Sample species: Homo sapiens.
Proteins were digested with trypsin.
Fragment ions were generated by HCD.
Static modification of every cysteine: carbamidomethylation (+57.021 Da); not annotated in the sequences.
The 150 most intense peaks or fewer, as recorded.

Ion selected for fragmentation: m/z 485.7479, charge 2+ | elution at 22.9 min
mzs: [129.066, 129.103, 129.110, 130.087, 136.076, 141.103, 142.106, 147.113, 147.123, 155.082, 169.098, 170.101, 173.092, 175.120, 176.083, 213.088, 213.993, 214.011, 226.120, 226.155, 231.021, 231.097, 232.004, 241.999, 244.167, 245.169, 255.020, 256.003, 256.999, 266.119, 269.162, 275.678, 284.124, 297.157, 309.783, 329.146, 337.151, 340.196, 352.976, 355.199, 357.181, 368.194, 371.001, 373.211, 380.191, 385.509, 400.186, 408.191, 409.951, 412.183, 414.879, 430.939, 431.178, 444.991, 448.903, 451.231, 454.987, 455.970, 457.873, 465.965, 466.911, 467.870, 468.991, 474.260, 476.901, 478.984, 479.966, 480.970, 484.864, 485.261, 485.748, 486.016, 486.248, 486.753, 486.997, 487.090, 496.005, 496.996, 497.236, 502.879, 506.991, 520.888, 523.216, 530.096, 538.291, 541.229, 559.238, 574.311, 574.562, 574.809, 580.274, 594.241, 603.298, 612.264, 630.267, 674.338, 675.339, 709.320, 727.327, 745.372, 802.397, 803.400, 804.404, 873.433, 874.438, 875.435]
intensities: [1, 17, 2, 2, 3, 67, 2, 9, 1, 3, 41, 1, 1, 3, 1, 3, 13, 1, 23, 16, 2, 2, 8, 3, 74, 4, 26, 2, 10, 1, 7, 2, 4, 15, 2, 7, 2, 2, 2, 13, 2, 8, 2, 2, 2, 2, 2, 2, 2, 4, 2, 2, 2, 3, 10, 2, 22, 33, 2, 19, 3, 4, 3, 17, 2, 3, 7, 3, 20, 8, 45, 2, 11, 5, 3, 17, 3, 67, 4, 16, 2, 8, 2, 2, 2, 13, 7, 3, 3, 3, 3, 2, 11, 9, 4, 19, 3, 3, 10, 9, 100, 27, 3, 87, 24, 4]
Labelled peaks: 147.113 y1, 244.167 y2, 373.211 y3, 474.260 y4, 603.298 y5, 674.338 y6, 745.372 y7, 802.397 y8, 873.433 y9, 169.098 b2, 226.120 b3, 297.157 b4, 368.194 b5, 497.236 b6, 727.327 b8, 129.103 y1-H2O, 130.087 y1-NH3, 226.155 y2-H2O, 355.199 y3-H2O, 580.274 b7-H2O, 709.320 b8-H2O, 141.103 a2, 269.162 a4, 485.748 p++, 129.066 AG internal, 213.088 ET-H2O internal, 231.097 ET internal, 329.146 GAAE internal, 431.178 AETE internal, 142.106 a2 iso1, 170.101 b2 iso1, 245.169 y2 iso1, 486.248 p++ iso1, 486.753 p++ iso2, 675.339 y6 iso1, 803.400 y8 iso1, 804.404 y8 iso2, 874.438 y9 iso1, 875.435 y9 iso2
Suggested sequence: PAGAAETEPK (99%)
Elemental formula: C41H67N11O16
Theoretical neutral mass: 969.4767 Da
Mass error: +4.7 ppm
Protein: Leukocyte immunoglobulin-like receptor subfamily B member 3 (LILRB3, O75022)
Position in protein: 485-494
Measured neutral mass: 969.481 Da